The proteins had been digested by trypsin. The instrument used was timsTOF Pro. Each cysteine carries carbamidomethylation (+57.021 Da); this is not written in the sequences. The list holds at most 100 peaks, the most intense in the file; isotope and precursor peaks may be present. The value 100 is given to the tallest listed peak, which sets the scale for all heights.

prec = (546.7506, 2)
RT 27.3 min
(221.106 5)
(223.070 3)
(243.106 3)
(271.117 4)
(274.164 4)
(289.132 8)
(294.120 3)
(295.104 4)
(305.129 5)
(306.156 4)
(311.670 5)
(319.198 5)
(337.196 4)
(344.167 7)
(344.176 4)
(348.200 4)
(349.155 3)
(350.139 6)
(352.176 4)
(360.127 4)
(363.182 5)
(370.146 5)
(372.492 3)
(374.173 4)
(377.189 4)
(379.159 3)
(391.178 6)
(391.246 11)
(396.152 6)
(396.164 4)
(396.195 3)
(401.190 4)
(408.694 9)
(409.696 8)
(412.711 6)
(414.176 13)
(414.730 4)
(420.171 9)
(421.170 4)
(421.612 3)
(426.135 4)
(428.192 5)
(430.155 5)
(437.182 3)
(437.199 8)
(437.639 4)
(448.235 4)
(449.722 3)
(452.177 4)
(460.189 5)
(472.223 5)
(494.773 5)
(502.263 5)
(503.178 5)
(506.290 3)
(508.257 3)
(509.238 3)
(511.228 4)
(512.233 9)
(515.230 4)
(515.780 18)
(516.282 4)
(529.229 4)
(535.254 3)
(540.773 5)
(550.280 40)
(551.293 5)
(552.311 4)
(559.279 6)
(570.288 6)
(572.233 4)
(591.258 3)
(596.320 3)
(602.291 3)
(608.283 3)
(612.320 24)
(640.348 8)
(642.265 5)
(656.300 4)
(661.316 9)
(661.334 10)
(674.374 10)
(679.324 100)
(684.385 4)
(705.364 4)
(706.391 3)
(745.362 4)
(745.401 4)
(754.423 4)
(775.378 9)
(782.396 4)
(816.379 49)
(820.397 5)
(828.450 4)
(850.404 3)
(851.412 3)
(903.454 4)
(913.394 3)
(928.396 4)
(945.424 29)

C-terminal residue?
Arginine, symbol R.

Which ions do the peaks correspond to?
[(306.156, "y2+ +MR"), (437.199, "y3+ +M"), (550.280, "y4+ +L"), (679.324, "y5+ +E"), (816.379, "y6+ +H"), (408.694, "y6++"), (945.424, "y7+ +E"), (414.176, "b3+ +FEH"), (656.300, "b5+ +EL"), (289.132, "y2-NH3+"), (420.171, "y3-NH3+"), (661.316, "y5-H2O+"), (928.396, "y7-NH3+"), (396.164, "b3-H2O+"), (374.173, "ELM internal"), (396.152, "EHE internal"), (511.228, "HELM internal"), (421.170, "y3-NH3+ isotope")]

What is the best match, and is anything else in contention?
FEHELMMR [near certain]

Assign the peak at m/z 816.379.
m/z 816.379 corresponds to y6+, i.e. the last 6 residues (HELMMR), charge 1+.

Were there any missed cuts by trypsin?
Missed sites: 0.

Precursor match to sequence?
We calculate m/z 546.7519, so the error is -2.4 ppm.